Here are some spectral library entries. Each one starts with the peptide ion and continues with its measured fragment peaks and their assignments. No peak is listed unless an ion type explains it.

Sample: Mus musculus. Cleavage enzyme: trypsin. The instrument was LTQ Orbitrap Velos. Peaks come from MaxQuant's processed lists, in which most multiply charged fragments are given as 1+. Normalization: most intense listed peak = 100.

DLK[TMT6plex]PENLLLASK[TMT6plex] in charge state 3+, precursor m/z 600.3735
1152.6866|9.7 [b8] 1039.5953|13.7 [b7] 926.5165|14.2 [b6]
760.5294|19.6 [y5] 647.4360|82.7 [y4] 586.3815|65.2 [b3]
576.8497|18.6 [b8(2+)] 534.3496|100.0 [y3] 520.3078|77.9 [b7(2+)]
463.7666|16.6 [b6(2+)] 463.3128|53.2 [y2] 454.2353|21.8 [int. PENL]
376.2782|11.3 [y1] 341.1471|21.4 [int. PEN] 230.1707|13.8 [tag ion]
Chance of being right: 99%

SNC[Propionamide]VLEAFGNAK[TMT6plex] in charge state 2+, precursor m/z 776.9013
1177.6718|5.8 [y9] 1078.6021|48.3 [y8] 965.5184|56.8 [y7]
947.5027|12.0 [y7-H2O] 836.4762|67.8 [y6] 765.4407|84.6 [y5]
748.4105|6.6 [y5-NH3] 618.3727|100.0 [y4] 561.3506|19.6 [y3]
475.1963|5.6 [b4] 447.3107|40.6 [y2] 387.2032|7.8 [int. C[Propionamide]VL]
376.2731|53.4 [y1] 376.1258|70.4 [b3] 359.0992|6.9 [b3-NH3]
348.1316|19.2 [a3] 314.1687|6.7 [int. LEA] 289.0938|7.7 [int. NC[Propionamide]]
274.1197|20.1 [int. C[Propionamide]V] 246.1248|28.9 [int. C[Propionamide]V-CO] 243.1312|10.8 [int. LE]
230.1685|70.5 [tag ion] 202.0807|31.9 [b2] 184.0701|6.2 [b2-H2O]
120.0797|15.7 [immonium F]
Chance of being right: 99%

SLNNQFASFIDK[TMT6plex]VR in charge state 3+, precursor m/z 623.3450
1667.9083|41.4 [y12] 1650.8840|24.8 [y12-NH3] 1553.8663|28.7 [y11]
1536.8413|7.3 [y11-NH3] 1439.8221|26.5 [y10] 1422.7990|16.5 [y10-NH3]
1311.7642|75.2 [y9] 1164.6957|56.6 [y8] 1093.6582|29.3 [y7]
1006.6269|8.4 [y6] 859.5573|6.2 [y5] 746.4770|6.0 [y4]
631.4461|16.8 [y3] 540.2403|3.0 [b5-NH3] 429.2108|4.2 [b4]
412.1842|4.4 [b4-NH3] 357.1525|6.6 [int. NNQ] 315.1665|5.6 [b3]
243.1091|4.8 [int. NQ] 230.1706|3.1 [tag ion] 229.0936|9.6 [int. NN]
228.1347|3.1 [int. LN] 201.1237|21.4 [b2] 175.1193|8.4 [y1]
173.1288|100.0 [a2] 120.0810|5.8 [immonium F]
Chance of being right: 99%